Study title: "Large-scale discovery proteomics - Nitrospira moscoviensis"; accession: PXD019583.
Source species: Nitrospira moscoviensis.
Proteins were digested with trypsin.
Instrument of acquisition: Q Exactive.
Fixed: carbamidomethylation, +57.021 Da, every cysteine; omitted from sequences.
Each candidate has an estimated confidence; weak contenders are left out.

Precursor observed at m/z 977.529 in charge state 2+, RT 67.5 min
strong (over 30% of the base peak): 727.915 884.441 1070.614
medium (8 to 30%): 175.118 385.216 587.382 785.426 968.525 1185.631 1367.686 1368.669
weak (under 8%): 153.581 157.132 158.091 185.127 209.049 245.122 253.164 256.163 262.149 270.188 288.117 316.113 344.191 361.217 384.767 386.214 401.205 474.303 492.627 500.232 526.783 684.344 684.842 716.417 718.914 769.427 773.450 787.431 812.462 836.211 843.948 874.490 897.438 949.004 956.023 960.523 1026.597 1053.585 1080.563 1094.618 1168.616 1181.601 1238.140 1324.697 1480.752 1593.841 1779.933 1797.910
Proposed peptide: LAAEDIRDPVTGEIIVSR (near certain)
Intensity explained: 86%; Bonds covered: 14 of 17; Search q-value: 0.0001; From protein: DNA-directed RNA polymerase subunit beta' (rpoC, A0A0K2G9J9); Position in protein: 825-842; Taxon: Nitrospira moscoviensis; Residues whose order the peaks leave open: L1-A2, I6-R7, P9-V10
Fragment ions: 157.132 -> a2 | 158.091 -> y1-NH3 | 175.118 -> y1 | 185.127 -> b2 | 245.122 -> y2-NH3 | 256.163 -> b3 | 262.149 -> y2 | 270.188 -> int. IR | 288.117 -> int. TGE | 316.113 -> int. AED | 344.191 -> y3-NH3 | 361.217 -> y3 | 385.216 -> int. DIR | 474.303 -> y4 | 500.232 -> b5 | 587.382 -> y5 | 684.344 -> b13^2 | 684.842 -> b13^2 isotope | 716.417 -> y6 | 718.914 -> y13-H2O^2 | 727.915 -> y13^2 | 769.427 -> b7 | 773.450 -> y7 | 785.426 -> y14^2 | 874.490 -> y8 | 884.441 -> b8 | 968.525 -> precursor-H2O^2 | 1053.585 -> y10-NH3 | 1070.614 -> y10 | 1080.563 -> b10 | 1168.616 -> y11-NH3 | 1181.601 -> b11 | 1185.631 -> y11 | 1324.697 -> y12-NH3 | 1367.686 -> b13 | 1480.752 -> b14 | 1593.841 -> b15 | 1779.933 -> b17